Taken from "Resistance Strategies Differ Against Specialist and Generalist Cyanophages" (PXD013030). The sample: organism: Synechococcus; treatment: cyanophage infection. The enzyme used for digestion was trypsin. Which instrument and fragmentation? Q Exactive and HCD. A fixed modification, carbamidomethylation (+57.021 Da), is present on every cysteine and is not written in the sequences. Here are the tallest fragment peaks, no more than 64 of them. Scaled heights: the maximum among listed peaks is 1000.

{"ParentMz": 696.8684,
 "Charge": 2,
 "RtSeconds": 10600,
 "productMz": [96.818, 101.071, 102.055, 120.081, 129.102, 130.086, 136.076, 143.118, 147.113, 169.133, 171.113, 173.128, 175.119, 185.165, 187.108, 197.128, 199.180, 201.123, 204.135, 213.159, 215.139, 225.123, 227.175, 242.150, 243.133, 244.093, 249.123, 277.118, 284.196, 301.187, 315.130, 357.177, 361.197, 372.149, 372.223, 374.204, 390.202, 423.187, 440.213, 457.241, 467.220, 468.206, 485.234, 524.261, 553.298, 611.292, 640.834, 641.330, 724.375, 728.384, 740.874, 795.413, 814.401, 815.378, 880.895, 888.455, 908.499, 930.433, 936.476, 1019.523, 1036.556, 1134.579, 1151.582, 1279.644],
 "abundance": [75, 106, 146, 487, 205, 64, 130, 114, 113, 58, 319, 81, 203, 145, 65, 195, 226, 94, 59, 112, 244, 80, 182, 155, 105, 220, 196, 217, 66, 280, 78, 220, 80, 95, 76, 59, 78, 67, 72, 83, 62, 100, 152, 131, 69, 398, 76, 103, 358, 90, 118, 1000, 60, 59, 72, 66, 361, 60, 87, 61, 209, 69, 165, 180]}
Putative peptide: IGADQIALSYWR (99%)
Mass error: +1.8 ppm; Explained intensity: 53%; Bond coverage: 11 of 11; Order not shown by the fragments: none
Annotated peaks: 795.413 [y6+]; 611.292 [y4+]; 908.499 [y7+]; 724.375 [y5+]; 171.113 [b2+]; 244.093 [internal DQ]; 357.177 [b4+]; 1036.556 [y8+]; 175.119 [y1+]; 1279.644 [y11+]; 1151.582 [y9+]; 242.150 [b3+]; 485.234 [b5+]; 524.261 [y3+]; 136.076 [Imm-Y]; 143.118 [a2+]; 101.071 [Imm-Q]; 468.206 [b5-NH3+]; 372.149 [internal GADQ]; 201.123 [internal LS]; 457.241 [a5+]; 173.128 [internal LS-CO]; 361.197 [y2+]; 315.130 [internal ADQ]; 467.220 [b5-H2O+]; 1019.523 [y8-NH3+]